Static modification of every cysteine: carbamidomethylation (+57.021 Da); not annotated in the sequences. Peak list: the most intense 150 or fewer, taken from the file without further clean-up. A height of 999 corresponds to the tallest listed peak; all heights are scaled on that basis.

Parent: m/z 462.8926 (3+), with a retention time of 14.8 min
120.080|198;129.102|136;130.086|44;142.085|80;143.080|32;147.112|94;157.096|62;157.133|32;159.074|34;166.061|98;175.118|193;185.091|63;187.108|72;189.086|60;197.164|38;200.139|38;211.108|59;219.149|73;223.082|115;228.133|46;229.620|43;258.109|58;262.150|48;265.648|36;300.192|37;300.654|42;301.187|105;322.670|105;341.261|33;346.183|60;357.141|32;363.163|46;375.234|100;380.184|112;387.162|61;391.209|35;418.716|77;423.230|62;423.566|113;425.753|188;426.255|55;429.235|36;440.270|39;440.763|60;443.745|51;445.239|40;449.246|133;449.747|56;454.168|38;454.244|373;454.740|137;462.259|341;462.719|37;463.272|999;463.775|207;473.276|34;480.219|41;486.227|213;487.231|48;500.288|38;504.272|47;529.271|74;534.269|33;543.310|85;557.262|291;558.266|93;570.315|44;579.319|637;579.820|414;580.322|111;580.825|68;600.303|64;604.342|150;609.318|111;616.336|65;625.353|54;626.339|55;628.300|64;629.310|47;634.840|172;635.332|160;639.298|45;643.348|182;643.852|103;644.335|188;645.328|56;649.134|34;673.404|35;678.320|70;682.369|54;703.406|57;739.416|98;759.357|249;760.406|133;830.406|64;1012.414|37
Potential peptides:
* DRDVAAN[Ammonia-loss]GTEISR	75%
Precursor neutral mass: 1385.656 Da
Labelled peaks: 175.118 (y1), 262.150 (y2), 322.670 (y6-H2O²⁺), 363.163 (b7²⁺), 375.234 (y3), 380.184 (y7²⁺), 387.162 (b3), 486.227 (b4), 487.231 (b4+i), 504.272 (y4), 529.271 (a5), 557.262 (b5), 558.266 (b5+i), 628.300 (b6), 644.335 (y6-H2O), 645.328 (y6-NH3), 759.357 (y7), 830.406 (y8), 1012.414 (b10)

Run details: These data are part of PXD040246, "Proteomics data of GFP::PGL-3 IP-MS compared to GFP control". Species sampled: Caenorhabditis elegans. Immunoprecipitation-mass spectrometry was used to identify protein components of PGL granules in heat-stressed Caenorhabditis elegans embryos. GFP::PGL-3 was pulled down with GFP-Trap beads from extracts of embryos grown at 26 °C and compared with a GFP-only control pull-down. The sample: material: embryos; treatment: heat stress (26 °C); extract: GFP-Trap immunoprecipitation. The digestion used trypsin. The instrument was Orbitrap Exploris 480, and the fragmentation method was HCD.